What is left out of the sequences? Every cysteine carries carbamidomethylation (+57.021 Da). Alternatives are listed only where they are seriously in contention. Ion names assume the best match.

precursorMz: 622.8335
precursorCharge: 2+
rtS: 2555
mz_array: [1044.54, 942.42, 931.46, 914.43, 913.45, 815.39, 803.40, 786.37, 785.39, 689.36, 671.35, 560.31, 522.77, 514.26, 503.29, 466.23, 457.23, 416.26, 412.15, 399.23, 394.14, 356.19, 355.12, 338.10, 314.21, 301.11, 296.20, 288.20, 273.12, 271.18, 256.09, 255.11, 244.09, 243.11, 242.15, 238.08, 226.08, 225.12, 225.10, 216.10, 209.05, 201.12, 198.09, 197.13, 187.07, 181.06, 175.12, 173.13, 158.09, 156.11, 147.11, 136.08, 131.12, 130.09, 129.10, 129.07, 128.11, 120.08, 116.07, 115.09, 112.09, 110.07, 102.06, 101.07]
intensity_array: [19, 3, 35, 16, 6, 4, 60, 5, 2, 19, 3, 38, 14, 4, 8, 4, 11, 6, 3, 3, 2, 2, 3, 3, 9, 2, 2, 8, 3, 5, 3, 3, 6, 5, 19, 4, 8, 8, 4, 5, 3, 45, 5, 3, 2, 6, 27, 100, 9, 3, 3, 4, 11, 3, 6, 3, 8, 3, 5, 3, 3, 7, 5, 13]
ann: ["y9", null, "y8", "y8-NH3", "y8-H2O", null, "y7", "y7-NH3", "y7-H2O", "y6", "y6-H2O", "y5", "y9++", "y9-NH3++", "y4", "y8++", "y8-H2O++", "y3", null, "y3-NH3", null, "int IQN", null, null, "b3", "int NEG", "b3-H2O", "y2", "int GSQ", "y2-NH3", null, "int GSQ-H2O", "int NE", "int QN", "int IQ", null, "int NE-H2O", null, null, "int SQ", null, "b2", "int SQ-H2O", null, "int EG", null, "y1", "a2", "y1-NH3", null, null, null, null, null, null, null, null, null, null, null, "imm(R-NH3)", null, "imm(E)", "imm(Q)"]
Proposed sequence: SIIQNEGSQLR
ID confidence: 0.99
Alternative assignments: none
Elemental formula: C51H89N17O19
Theoretical neutral mass: 1243.6521 Da
Precursor error: +0.3 ppm
Bonds covered: 9 of 10
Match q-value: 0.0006
Neutral mass: 1243.652 Da
Peptide ends: one end was not made by the enzyme
Residues whose order the peaks leave open: S1-I2

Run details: Species sampled: Brugia malayi. Enzyme used for proteolysis: trypsin. Instrument = Q Exactive; fragmentation = HCD.